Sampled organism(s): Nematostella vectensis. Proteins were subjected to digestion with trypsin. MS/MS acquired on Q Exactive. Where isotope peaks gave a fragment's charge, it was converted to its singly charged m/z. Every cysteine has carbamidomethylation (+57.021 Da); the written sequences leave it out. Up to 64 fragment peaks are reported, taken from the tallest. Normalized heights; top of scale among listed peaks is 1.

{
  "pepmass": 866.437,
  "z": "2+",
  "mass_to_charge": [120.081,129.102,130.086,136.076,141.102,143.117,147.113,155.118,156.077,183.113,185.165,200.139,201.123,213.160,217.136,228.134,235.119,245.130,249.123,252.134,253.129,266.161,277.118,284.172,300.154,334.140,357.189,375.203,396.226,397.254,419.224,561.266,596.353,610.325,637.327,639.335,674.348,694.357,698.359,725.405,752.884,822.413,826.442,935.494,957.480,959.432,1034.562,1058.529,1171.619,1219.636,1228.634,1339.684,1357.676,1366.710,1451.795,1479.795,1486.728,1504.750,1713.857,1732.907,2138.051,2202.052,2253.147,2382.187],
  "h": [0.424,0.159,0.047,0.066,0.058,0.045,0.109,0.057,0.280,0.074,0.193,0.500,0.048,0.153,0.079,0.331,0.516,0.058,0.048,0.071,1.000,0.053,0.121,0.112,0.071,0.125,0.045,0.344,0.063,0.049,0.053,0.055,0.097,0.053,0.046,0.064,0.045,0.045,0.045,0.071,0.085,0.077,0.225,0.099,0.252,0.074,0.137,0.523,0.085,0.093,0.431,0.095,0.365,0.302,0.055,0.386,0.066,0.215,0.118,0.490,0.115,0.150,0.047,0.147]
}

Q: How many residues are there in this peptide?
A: 15 residues in total.

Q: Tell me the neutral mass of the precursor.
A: Neutral mass = 2 × (m/z − 1.00728) = 1730.859 Da.

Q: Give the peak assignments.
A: 147.113 (y1 +K); 284.172 (y2 +H); 397.254 (y3 +L); 596.353 (y5 +AQ); 826.442 (y7 +TE); 957.480 (y8 +M); 1058.529 (y9 +T); 1171.619 (y10 +L); 1228.634 (y11 +G); 1357.676 (y12 +E); 1504.750 (y13 +F); 752.884 (y13++); 228.134 (b2 +NL); 375.203 (b3 +F); 561.266 (b5 +EG); 674.348 (b6 +L); 129.102 (y1-H2O); 130.086 (y1-NH3); 266.161 (y2-H2O); 1486.728 (y13-H2O); 357.189 (b3-H2O); 200.139 (a2); 249.123 (int FE-CO); 277.118 (int FE); 300.154 (int EGL); 334.140 (int FEG); 120.081 (imm(F))

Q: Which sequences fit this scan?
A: NLFEGLTMTEAQLHK - 99%

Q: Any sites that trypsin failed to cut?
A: Zero.

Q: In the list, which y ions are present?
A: y1, y2, y3, y5, y7, y8, y9, y10, y11, y12 and y13.